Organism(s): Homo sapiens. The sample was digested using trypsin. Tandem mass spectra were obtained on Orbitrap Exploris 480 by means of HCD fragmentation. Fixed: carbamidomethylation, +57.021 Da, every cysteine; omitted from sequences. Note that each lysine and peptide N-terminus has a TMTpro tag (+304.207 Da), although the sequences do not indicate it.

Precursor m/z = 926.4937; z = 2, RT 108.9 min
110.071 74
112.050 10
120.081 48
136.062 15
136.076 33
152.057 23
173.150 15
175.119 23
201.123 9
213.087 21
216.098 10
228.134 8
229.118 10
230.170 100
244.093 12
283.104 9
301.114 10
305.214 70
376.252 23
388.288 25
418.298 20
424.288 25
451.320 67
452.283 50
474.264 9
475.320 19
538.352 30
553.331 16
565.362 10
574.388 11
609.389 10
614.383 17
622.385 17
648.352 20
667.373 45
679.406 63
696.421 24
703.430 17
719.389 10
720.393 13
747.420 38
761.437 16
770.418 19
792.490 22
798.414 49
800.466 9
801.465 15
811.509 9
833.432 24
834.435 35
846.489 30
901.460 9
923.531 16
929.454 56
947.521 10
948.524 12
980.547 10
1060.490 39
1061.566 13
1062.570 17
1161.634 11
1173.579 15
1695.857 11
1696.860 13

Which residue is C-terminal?
Lysine [K].

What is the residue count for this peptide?
The peptide is 11 residues long.

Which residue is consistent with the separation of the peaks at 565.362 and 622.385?
The residue matching the gap of 57.023 is glycine (G), residue mass 57.021.

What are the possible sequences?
{"FTNMMMIGGNK": 0.99}

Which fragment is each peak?
120.08 immonium F; 228.13 IGG internal; 305.21 whole tag; 424.29 a1; 451.32 y1; 452.28 b1; 553.33 b2; 565.36 y2; 622.39 y3; 667.37 b3; 679.41 y4; 770.42 a4; 792.49 y5; 798.41 b4; 901.46 a5; 923.53 y6; 929.45 b5; 1060.49 b6; 1173.58 b7

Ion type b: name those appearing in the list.
b1, b2, b3, b4, b5, b6 and b7.

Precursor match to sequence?
Calculation gives m/z 926.4924, hence an error of +1.4 ppm.